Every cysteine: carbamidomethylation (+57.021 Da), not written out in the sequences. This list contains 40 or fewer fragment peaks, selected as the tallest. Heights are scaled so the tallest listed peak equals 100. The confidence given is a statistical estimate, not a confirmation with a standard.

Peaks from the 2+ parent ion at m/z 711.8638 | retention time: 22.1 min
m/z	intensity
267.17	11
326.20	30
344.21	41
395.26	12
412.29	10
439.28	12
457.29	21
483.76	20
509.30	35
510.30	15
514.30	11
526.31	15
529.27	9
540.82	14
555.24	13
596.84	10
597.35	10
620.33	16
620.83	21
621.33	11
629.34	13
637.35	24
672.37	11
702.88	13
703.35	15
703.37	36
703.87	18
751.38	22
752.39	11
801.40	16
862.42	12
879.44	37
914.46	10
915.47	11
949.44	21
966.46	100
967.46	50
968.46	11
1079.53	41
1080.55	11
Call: ETLLSQNQGGKTF
Confidence in the match: 99%
Chemical formula: C61H99N17O22
Theoretical neutral mass: 1421.7151 Da
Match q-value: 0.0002
Observed mass: 1421.713 Da
Annotation: y2 (267.17) | b3-H2O (326.20) | b3 (344.21) | y3 (395.26) | b4-H2O (439.28) | b4 (457.29) | y9++ (483.76) | y5 (509.30) | y5 M+1 (510.30) | b5-H2O (526.31) | y11++ (596.84) | y6-NH3 (620.33) | b12++ (629.34) | y6 (637.35) | b6 (672.37) | parent-H2O++ (702.88) | y7 (751.38) | y7 M+1 (752.39) | y8-NH3 (862.42) | y8 (879.44) | b8 (914.46) | y9-NH3 (949.44) | y9 (966.46) | y9 M+1 (967.46) | y10 (1079.53) | y10 M+1 (1080.55)

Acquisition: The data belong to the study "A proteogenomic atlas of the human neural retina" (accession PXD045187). The biological source of the sample is Homo sapiens. Peptides were generated by digestion with chymotrypsin. Recorded on timsTOF Pro 2. The fragment scans are low resolution (about ±0.5 m/z).